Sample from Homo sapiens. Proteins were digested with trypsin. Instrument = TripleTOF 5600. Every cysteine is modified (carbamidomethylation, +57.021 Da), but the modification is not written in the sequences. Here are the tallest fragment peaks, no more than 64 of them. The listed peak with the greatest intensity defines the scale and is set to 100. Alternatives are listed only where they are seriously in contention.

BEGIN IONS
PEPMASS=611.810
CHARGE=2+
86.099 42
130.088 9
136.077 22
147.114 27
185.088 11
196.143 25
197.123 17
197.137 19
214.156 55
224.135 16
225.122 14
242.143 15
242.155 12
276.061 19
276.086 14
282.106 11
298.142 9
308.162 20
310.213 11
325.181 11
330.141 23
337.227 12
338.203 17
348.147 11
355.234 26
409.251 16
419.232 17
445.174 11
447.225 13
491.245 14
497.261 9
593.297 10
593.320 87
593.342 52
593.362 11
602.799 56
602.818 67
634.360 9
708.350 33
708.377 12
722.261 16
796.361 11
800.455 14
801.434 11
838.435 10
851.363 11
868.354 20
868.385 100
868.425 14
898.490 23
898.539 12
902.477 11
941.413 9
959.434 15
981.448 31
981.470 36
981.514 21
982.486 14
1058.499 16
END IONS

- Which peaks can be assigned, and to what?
  * 147.114 = y1 +K
* 409.251 = y3 +YV
* 593.320 = y5 +PS
* 708.350 = y6 +D
* 868.385 = y7 +C
* 981.470 = y8 +I
* 491.245 = y8 2+
* 355.234 = b3 +QLI
* 130.088 = y1-NH3
* 851.363 = y7-NH3
* 225.122 = b2-NH3
* 337.227 = b3-H2O
* 338.203 = b3-NH3
* 497.261 = b4-H2O
* 796.361 = b7-H2O
* 959.434 = b8-H2O
* 1058.499 = b9-H2O
* 214.156 = a2
* 602.799 = precursor-H2O 2+
* 447.225 = internal PSYV
* 86.099 = immonium L/I
* 136.077 = immonium Y

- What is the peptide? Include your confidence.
  QLICDPSYVK
Est. probability: 99%

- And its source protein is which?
  Rab GDP dissociation inhibitor beta (GDI2, P50395), residues 279 to 288.

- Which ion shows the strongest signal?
  The ion y7 accounts for m/z 868.385: the last 7 residues (CDPSYVK), charge 1+.